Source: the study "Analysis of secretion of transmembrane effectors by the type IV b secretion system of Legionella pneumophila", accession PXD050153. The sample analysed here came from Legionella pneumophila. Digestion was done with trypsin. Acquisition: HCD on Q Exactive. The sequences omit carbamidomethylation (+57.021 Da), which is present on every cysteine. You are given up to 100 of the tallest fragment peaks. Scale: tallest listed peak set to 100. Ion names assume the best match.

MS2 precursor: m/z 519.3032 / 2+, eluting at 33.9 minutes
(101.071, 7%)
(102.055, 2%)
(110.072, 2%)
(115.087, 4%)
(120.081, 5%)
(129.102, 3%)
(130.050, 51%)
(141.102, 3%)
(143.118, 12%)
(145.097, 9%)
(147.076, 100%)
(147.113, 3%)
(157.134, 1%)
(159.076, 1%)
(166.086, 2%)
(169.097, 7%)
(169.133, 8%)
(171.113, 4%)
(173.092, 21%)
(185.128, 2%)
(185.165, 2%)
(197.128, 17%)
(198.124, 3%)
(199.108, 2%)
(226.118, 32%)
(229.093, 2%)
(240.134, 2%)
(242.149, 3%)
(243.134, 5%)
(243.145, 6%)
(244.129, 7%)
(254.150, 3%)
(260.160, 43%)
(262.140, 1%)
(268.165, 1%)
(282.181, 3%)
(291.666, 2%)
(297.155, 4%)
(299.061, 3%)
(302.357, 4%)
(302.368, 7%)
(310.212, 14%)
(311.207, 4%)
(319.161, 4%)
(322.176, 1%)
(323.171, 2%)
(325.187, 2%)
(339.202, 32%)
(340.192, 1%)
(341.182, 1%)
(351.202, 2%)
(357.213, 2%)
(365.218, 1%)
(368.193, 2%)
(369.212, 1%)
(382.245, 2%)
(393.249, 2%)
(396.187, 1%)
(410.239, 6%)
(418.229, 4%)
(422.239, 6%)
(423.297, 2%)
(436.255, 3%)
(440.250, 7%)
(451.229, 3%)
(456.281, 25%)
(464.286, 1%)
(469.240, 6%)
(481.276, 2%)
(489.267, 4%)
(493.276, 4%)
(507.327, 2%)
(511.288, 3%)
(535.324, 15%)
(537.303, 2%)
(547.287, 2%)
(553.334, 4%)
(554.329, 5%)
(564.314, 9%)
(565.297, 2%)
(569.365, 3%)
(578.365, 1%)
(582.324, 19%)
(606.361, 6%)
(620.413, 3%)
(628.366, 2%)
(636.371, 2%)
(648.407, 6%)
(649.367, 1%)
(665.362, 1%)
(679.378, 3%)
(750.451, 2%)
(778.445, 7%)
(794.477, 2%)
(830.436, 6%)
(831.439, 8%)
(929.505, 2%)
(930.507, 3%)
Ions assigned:
ion	m/z
y1 +Q	147.076
y2 +I	260.160
y4 +PV	456.281
y5 +L	569.365
y7 +PQ	794.477
b2 +TA	173.092
b3 +A	244.129
b4 +P	341.182
b5 +Q	469.240
b6 +L	582.324
b7 +P	679.378
b8 +V	778.445
y1-NH3	130.050
y2-H2O	242.149
y2-NH3	243.134
b3-H2O	226.118
b4-H2O	323.171
b5-H2O	451.229
b6-H2O	564.314
b6-NH3	565.297
a2	145.097
a6	554.329
a8	750.451
int(AP-CO)	141.102
int(AP)	169.097
int(PV-CO)	169.133
int(PV)	197.128
int(AAP)	240.134
int(APQ)	297.155
int(LPV)	310.212
int(PQL)	339.202
int(AAPQ)	368.193
int(APQL)	410.239
int(LPVI)	423.297
int(PQLP)	436.255
int(PQLPV)	535.324
int(PQLPVI)	648.407
Imm-Q	101.071
Candidate: TAAPQLPVIQ
Estimated confidence: almost certain
Calculated monoisotopic mass: 1036.5917 Da | Precursor error: +0.1 ppm | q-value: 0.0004 | Measured neutral mass: 1036.592 Da